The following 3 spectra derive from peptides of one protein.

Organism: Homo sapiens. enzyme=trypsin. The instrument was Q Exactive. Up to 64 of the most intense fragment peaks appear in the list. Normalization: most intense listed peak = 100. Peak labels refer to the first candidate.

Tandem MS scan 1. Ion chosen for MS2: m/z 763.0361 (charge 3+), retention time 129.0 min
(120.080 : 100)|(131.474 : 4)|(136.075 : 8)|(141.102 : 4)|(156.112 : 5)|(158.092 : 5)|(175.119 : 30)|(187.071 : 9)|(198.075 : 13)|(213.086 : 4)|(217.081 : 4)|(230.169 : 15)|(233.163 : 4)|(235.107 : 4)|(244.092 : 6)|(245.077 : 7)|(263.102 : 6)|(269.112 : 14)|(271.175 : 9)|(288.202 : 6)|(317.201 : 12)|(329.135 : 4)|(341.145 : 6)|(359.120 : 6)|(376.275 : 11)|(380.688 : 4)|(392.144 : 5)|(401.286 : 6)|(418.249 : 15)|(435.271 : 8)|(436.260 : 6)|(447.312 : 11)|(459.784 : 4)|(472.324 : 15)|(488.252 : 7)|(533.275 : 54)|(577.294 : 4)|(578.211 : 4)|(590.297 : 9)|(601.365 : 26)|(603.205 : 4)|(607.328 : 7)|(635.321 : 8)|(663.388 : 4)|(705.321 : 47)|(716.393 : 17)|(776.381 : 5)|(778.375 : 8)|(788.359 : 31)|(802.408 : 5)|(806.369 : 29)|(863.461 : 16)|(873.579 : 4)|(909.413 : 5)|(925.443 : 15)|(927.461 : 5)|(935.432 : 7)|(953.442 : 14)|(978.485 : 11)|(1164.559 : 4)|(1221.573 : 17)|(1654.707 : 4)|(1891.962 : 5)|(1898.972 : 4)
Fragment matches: 175.119 -> y1 | 288.202 -> y2 | 401.286 -> y3 | 472.324 -> y4 | 601.365 -> y5 | 716.393 -> y6 | 863.461 -> y7 | 978.485 -> y8 | 1164.559 -> y10 | 1221.573 -> y11 | 935.432 -> y17 2+ | 317.201 -> b1 | 418.249 -> b2 | 533.275 -> b3 | 590.297 -> b4 | 705.321 -> b5 | 806.369 -> b6 | 953.442 -> b7 | 158.092 -> y1-NH3 | 271.175 -> y2-NH3 | 788.359 -> b6-H2O | 778.375 -> a6 | 925.443 -> a7 | 187.071 -> int. GE | 217.081 -> int. TN[Deamidated] | 235.107 -> int. DF-CO | 244.092 -> int. GGE | 245.077 -> int. ED | 263.102 -> int. DF | 359.120 -> int. GGED | 392.144 -> int. EDF | 120.080 -> Imm-F | 230.169 -> cleaved tag
Proposed peptide: [TMT6plex]-STN[Deamidated]GDTFLGGEDFDQ[Deamidated]ALLR (confidence 98%)

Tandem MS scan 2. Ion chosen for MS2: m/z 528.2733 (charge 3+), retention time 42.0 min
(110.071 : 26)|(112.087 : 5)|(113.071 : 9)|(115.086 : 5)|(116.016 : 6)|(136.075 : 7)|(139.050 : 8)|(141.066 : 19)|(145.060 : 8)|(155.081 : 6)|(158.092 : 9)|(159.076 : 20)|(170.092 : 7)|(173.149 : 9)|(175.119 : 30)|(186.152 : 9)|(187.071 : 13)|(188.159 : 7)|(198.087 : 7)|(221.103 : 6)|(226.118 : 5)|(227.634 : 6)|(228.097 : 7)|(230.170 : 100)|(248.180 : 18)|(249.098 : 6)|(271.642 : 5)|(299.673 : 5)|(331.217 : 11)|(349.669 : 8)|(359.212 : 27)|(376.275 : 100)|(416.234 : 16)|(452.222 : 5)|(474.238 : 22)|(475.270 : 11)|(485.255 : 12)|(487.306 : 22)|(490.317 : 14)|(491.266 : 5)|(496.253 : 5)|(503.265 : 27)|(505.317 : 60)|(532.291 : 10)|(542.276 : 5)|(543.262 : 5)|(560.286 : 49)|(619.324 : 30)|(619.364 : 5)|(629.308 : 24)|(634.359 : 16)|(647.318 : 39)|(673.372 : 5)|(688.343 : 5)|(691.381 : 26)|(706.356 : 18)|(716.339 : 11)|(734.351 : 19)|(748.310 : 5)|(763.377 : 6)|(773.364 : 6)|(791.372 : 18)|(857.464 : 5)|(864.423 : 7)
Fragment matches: 376.275 -> y1 | 505.317 -> y2 | 634.359 -> y3 | 691.381 -> y4 | 359.212 -> b1 | 416.234 -> b2 | 503.265 -> b3 | 560.286 -> b4 | 647.318 -> b5 | 734.351 -> b6 | 791.372 -> b7 | 487.306 -> y2-H2O | 673.372 -> y4-H2O | 485.255 -> b3-H2O | 542.276 -> b4-H2O | 629.308 -> b5-H2O | 716.339 -> b6-H2O | 773.364 -> b7-H2O | 331.217 -> a1 | 475.270 -> a3 | 532.291 -> a4 | 619.324 -> a5 | 706.356 -> a6 | 763.377 -> a7 | 141.066 -> int. GT-H2O | 145.060 -> int. GS | 159.076 -> int. GT | 187.071 -> int. GE | 230.170 -> cleaved tag
Proposed peptide: [TMT6plex]-EGSGSSGTGEQ[Deamidated]K[TMT6plex] (confidence 90%)

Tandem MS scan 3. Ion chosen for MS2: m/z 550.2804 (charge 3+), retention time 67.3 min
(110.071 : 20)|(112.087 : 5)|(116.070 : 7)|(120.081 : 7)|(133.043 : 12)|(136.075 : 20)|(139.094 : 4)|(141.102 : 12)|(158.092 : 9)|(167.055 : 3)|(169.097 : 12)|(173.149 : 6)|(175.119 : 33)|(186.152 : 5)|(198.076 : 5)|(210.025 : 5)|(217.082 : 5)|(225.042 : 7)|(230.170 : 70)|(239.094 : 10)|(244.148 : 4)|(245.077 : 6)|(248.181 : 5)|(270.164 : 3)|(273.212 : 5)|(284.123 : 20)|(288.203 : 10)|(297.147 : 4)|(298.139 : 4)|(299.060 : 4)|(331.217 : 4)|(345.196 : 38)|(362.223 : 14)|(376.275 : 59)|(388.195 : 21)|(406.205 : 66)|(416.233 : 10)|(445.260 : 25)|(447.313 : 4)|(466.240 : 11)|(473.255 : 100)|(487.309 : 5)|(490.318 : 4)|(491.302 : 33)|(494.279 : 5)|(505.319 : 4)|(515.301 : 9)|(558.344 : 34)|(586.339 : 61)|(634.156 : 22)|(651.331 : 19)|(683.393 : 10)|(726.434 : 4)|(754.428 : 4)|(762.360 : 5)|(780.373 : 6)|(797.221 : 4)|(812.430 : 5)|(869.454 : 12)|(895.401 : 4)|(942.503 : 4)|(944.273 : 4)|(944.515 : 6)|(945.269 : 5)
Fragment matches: 376.275 -> y1 | 491.302 -> y2 | 651.331 -> y3 | 780.373 -> y4 | 895.401 -> y5 | 345.196 -> b1 | 473.255 -> b2 | 586.339 -> b3 | 683.393 -> b4 | 754.428 -> b5 | 869.454 -> b6 | 762.360 -> y4-H2O | 445.260 -> a2 | 558.344 -> a3 | 726.434 -> a5 | 141.102 -> int. PA-CO | 169.097 -> int. PA | 217.082 -> int. DE-CO | 245.077 -> int. DE | 284.123 -> int. PAD | 133.043 -> Imm-C(cam) | 230.170 -> cleaved tag
Proposed peptide: [TMT6plex]-DQLPADEC[Carbamidomethyl]N[Deamidated]K[TMT6plex] (confidence 99%)

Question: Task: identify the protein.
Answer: Stress-70 protein, mitochondrial (HSPA9, P38646).

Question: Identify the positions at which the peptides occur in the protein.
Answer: STNGDTFLGGEDFDQALLR (266-284), DQLPADECNK (601-610), EGSGSSGTGEQK (660-671).

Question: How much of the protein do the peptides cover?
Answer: That is 41 of 679 residues, so 6%.